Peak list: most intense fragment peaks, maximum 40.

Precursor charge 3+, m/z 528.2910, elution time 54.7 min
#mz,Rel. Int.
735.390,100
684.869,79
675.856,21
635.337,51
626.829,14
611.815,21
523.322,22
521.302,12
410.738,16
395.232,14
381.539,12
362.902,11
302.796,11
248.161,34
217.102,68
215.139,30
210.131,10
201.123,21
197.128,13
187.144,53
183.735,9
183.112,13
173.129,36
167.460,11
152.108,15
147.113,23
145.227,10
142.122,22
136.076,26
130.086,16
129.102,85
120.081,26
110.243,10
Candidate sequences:
  LTVNDFVRDKFTK 99%
Matched intensity: 71%
Bonds covered: 7 of 12
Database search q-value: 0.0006
Protein match: Electrogenic aspartate/glutamate antiporter SLC25A12, mitochondrial (Slc25a12, Q8BH59)
Position in protein: 407-419
Observed mass: 1581.851 Da
Order not fixed by the main ion series: N4-D9
What each peak is:
147.11  y_1 +K
248.16  y_2 +T
395.23  y_3 +F
523.32  y_4 +K
635.34  y_10++
684.87  y_11++ +V
735.39  y_12++ +T
215.14  b_2 +LT
129.10  y_1-H2O
130.09  y_1-NH3
626.83  y_10-NH3++
675.86  y_11-H2O++
197.13  b_2-H2O
187.14  a_2
173.13  int TV-CO
183.11  int TV-H2O
201.12  int TV
120.08  imm. F

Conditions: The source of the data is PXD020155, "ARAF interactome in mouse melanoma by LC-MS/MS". The sample comes from Mus musculus. Sample details: strain: NRAS-mutated mouse melanoma cells; material: cultured melanoma cells; medium: HAM F-12 with 10% fetal bovine serum; extract: anti-ARAF immunoprecipitation, on-bead tryptic digest. Digestion protease: trypsin. Spectra from Q Exactive HF-X, fragmentation method HCD.